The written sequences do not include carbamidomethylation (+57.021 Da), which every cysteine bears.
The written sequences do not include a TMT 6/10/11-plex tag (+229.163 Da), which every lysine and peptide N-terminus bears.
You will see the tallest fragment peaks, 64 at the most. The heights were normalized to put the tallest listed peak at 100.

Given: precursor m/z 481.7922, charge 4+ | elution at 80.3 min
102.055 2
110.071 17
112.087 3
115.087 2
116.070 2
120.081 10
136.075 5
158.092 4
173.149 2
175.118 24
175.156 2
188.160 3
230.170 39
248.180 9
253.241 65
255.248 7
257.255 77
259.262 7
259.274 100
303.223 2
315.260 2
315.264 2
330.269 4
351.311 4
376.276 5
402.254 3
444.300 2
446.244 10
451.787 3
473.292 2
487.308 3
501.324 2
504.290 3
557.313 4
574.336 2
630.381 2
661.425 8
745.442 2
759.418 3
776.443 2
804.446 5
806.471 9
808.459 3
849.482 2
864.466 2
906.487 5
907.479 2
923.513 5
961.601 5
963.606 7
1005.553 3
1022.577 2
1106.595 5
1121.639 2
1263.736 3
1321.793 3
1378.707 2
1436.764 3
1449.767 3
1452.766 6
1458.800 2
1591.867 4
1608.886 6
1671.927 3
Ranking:
1. TDKVVFDKER - 99%
Calculated monoisotopic mass: 1923.1398 Da
Mass error: -0.1 ppm
Intensity explained: 25%
Bond coverage: 7 of 9
Protein: NAD(P)H oxidase (H2O2-forming) (MGAL_10B090349, A0A8B6GX76)
Taxon: Mytilus galloprovincialis
Observed mass: 1923.140 Da
Explained peaks:
y1: 175.12
y3: 661.43
y4: 776.44
y5: 923.51
y6: 1022.58
y7: 1121.64
b2: 446.24
b3++: 402.25
b4++: 451.79
b5++: 501.32
b7: 1263.74
y1-NH3: 158.09
y4-NH3: 759.42
y5-NH3: 906.49
y6-NH3: 1005.55
a1: 303.22
immonium E: 102.06
immonium R-NH3: 112.09
immonium F: 120.08
tag ion: 230.17

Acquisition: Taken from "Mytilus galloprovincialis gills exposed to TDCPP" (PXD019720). organism=Mytilus galloprovincialis. Experimental condition: run type: fraction series; material: gills; mixed conditions: control, solvent control (acetone) and TDCPP 10 µg/L at 7 and 28 days; extract: high pH reversed-phase peptide fraction; fraction: fraction 6. The protease here was trypsin. Spectrometer: LTQ Orbitrap Elite.